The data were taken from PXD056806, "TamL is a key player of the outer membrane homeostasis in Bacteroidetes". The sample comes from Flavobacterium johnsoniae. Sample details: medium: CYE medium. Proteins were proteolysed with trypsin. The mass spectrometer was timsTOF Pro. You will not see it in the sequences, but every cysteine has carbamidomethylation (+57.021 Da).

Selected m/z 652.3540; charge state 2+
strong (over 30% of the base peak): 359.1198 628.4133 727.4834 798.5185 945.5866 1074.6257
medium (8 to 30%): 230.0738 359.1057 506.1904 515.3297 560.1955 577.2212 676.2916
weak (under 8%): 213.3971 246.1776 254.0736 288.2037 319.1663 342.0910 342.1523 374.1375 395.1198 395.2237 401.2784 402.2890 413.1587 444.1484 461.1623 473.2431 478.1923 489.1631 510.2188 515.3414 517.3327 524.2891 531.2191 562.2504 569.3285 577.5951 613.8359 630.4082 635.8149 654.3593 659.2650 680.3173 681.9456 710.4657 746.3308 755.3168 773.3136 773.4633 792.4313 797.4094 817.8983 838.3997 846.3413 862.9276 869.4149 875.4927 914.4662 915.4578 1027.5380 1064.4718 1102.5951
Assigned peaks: 230.0738 (b2) | 288.2037 (y2) | 342.0910 (b3-NH3) | 359.1198 (b3) | 478.1923 (a4) | 489.1631 (b4-NH3) | 506.1904 (b4) | 515.3297 (y4) | 560.1955 (b5-NH3) | 577.2212 (b5) | 628.4133 (y5) | 659.2650 (b6-NH3) | 676.2916 (b6) | 710.4657 (y6-NH3) | 727.4834 (y6) | 798.5185 (y7) | 945.5866 (y8) | 1074.6257 (y9)
Leading candidate: NDEFAVLNLIR
How sure: confident, 99%
Modified residues: none
Bonds covered: 7 of 10
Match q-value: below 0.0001
Protein match: Alpha-glycosyltransferase-like protein Glycosyltransferase family 4 (Fjoh_0338, A5FN53)
Species: Flavobacterium johnsoniae
Precursor neutral mass: 1302.693 Da
Residues the ladder does not order: N1-D2, N8-L9, I10-R11